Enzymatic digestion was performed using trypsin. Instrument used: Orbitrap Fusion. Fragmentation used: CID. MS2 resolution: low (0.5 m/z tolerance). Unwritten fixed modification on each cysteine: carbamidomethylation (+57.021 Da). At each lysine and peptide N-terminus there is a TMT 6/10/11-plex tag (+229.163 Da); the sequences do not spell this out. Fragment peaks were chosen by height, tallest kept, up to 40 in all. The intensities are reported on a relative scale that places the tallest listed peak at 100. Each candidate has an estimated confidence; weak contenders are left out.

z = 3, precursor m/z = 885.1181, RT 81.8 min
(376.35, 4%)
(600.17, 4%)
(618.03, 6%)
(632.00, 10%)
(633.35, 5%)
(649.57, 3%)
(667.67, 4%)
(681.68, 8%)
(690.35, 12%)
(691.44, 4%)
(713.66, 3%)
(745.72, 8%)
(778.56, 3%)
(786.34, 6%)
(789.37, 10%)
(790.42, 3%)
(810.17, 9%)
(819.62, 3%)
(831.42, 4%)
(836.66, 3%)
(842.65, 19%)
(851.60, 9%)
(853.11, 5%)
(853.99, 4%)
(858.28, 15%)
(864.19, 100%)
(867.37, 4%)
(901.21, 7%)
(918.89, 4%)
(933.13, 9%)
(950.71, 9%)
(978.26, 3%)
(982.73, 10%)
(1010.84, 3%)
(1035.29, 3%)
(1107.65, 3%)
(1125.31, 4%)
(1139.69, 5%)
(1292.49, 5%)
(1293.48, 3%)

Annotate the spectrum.
* 376.35 = y1
* 633.35 = y3
* 690.35 = y4
* 789.37 = y5
* 1292.49 = y9
* 831.42 = b7
* 632.00 = b10^2
* 681.68 = b11^2
* 745.72 = b12^2
* 810.17 = b13^2
* 933.13 = b15^2
* 982.73 = b16^2
* 1139.69 = b19^2
* 691.44 = y4 isotope
* 790.42 = y5 isotope
* 1293.48 = y9 isotope

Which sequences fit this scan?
{"LSSGGAEM[+15.9949]FHVQEM[+15.9949]VVGQEK": "confident"}

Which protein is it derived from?
Integrin alpha-9 (ITGA9, Q13797), residues 833 to 852.